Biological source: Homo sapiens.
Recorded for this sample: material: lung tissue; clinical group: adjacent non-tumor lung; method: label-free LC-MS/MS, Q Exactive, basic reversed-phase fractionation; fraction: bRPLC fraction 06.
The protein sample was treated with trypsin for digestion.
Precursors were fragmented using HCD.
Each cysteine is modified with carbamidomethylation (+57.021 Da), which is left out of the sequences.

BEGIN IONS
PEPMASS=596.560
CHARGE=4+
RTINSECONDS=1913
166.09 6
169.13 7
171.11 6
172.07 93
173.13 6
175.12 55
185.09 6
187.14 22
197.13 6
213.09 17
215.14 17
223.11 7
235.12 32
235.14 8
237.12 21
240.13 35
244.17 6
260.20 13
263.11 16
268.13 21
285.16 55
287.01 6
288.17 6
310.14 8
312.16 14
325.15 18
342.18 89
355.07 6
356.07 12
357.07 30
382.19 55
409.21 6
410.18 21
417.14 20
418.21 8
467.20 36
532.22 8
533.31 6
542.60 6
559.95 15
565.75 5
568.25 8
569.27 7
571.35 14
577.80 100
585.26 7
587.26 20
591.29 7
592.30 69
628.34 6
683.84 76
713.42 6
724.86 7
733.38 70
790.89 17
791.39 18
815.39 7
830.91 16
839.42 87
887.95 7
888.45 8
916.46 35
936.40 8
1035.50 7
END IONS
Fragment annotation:
- 169.13: int VP-28
- 171.11: int LG
- 172.07: b1
- 175.12: y1
- 185.09: int PD-28
- 197.13: int VP
- 213.09: int PD
- 235.12: int HP
- 268.13: b2-17
- 285.16: b2
- 288.17: y4^2
- 310.14: int PPD
- 312.16: int PDV
- 325.15: b3-17
- 342.18: b3
- 382.19: int HPF
- 409.21: int PPDV
- 559.95: y14^3
- 577.80: y9^2
- 592.30: y15^3
- 683.84: b13^2
- 724.86: y12-17^2
- 733.38: y12^2
- 790.89: y13^2
- 791.39: y13^2+i
- 830.91: y14-17^2
- 839.42: y14^2
- 887.95: y15^2
- 888.45: y15^2+i
- 916.46: y16^2
Leading candidate: (carb)-QLGLPGPPDVPDHAAYHPFRR
Confidence: secure
Molecular formula: C108H159N33O29 | Calculated monoisotopic mass: 2382.1981 Da | Protein match: Inter-alpha-trypsin inhibitor heavy chain H4 (ITIH4, Q14624) | Protein positions: 669-689 | Neutral mass: 2382.211 Da